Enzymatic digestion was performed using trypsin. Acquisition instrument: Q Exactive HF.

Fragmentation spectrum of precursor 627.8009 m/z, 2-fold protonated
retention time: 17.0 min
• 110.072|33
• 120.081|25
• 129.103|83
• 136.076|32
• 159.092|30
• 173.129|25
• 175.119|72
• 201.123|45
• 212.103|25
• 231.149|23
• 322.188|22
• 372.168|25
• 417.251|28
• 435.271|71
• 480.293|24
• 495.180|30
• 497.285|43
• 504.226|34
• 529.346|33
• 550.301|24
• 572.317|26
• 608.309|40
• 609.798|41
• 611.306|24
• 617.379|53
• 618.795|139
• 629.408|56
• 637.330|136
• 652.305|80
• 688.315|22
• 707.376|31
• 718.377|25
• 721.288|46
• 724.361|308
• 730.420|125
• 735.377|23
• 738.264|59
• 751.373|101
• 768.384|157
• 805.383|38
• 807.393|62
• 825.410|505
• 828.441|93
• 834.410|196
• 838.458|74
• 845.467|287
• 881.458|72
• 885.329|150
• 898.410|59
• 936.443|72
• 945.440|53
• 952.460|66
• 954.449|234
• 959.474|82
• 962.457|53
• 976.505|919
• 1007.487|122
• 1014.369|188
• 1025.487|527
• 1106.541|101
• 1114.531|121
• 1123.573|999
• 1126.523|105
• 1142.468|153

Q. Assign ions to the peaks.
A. y1 175.119; y2 322.188; y3 435.271; y4 550.301; y5 637.330; y6 724.361; y7 825.410; y8 954.449; y9 1025.487; y10 1126.523; y7-H2O 807.393; y8-H2O 936.443; y9-H2O 1007.487; b2-H2O 212.103; parent-H2O^2+ 618.795; immonium F 120.081

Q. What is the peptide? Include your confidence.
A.
* QTAETSSDIFR (99%)

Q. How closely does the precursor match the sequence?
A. The m/z calculates to 627.8017, so the error is -1.2 ppm.